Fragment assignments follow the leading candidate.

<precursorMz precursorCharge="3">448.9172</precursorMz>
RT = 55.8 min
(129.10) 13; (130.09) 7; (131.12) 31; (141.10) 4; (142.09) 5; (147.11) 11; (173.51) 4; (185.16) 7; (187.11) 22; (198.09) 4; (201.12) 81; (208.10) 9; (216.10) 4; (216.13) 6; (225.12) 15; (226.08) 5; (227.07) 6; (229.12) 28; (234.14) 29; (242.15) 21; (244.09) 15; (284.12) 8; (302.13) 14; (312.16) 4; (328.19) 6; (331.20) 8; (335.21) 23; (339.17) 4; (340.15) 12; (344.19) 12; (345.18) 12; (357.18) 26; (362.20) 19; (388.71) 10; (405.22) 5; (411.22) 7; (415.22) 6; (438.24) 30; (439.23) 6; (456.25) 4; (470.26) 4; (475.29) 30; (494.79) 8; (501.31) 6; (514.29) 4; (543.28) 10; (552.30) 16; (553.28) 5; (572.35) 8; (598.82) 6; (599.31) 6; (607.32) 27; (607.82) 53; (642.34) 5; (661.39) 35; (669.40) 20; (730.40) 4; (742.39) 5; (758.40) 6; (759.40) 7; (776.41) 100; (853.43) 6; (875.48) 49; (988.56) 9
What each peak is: 129.10 (y1-H2O+), 130.09 (y1-NH3+), 147.11 (y1+), 198.09 (int(QS-H2O)), 201.12 (int(DL-CO)), 216.10 (int(QS)), 216.13 (y2-H2O+), 225.12 (b2-NH3+), 229.12 (int(DL)), 234.14 (y2+), 242.15 (b2+), 244.09 (int(QD)), 302.13 (int(DK[+58.0055])), 328.19 (int(DLV)), 331.20 (y5++), 339.17 (b3-H2O+), 340.15 (b3-NH3+), 344.19 (y3-H2O+), 345.18 (y3-NH3+), 357.18 (b3+), 362.20 (y3+), 388.71 (y6++), 411.22 (y10+++), 415.22 (int(DK[+58.0055]L)), 438.24 (y7++), 456.25 (int(QDLV)), 470.26 (b4+), 475.29 (y4+), 494.79 (y8++), 514.29 (int(LVDK[+58.0055])), 543.28 (int(DK[+58.0055]LQ)), 552.30 (y9++), 607.32 (y10-H2O++), 607.82 (y10-NH3++), 661.39 (y5+), 758.40 (y6-H2O+), 776.41 (y6+), 853.43 (b7-NH3+), 875.48 (y7+), 988.56 (y8+)
Call: LQDLVDK[+58.0055]LQSK (likely, 75%)
Observed mass: 1343.730 Da

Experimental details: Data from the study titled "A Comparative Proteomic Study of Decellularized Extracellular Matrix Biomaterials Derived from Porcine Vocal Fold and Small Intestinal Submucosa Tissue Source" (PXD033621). Species of origin: Sus scrofa. Digestion was done with trypsin. The instrument used was Orbitrap Fusion.